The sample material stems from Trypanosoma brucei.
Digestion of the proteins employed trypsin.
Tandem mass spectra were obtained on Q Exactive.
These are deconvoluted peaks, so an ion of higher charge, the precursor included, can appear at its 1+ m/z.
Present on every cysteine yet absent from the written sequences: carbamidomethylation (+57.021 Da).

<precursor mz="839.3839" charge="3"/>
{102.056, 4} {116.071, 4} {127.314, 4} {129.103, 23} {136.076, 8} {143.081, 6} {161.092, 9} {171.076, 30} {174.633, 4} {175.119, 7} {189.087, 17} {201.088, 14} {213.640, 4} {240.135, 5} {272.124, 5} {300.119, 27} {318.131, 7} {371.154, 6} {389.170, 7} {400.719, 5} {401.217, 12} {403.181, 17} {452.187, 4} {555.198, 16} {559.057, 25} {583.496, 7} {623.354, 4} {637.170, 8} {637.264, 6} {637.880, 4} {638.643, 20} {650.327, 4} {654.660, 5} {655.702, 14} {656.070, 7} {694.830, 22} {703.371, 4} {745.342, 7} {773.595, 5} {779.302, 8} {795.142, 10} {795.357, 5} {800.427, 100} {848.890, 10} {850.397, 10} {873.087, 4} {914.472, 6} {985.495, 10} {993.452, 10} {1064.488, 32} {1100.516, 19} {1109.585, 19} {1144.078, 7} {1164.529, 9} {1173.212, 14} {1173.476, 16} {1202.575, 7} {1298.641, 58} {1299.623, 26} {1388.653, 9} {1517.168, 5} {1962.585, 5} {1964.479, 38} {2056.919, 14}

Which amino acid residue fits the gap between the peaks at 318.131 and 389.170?
The step is 71.039; alanine (A) has residue mass 71.037 and matches it.

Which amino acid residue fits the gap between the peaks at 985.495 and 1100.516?
The gap comes to 115.021. The residue that fits is aspartate (D), residue mass 115.027.

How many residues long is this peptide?
The peptide has 25 residues.

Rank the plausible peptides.
STEAAADEDAEKPTDANPSAEAAVR (prob. 99%)

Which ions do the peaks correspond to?
102.06 imm E, 143.08 int. AA, 161.09 a2+, 171.08 b2-H2O+, 175.12 y1+, 189.09 b2+, 201.09 int. EA, 272.12 int. EAA, 300.12 b3-H2O+, 318.13 b3+, 371.15 b4-H2O+, 389.17 b4+, 400.72 y8++, 703.37 y7+, 800.43 y8+, 914.47 y9+, 985.50 y10+, 993.45 y19++, 1064.49 y21++, 1100.52 y11+, 1164.53 y23++, 1298.64 y13+, 2056.92 y20+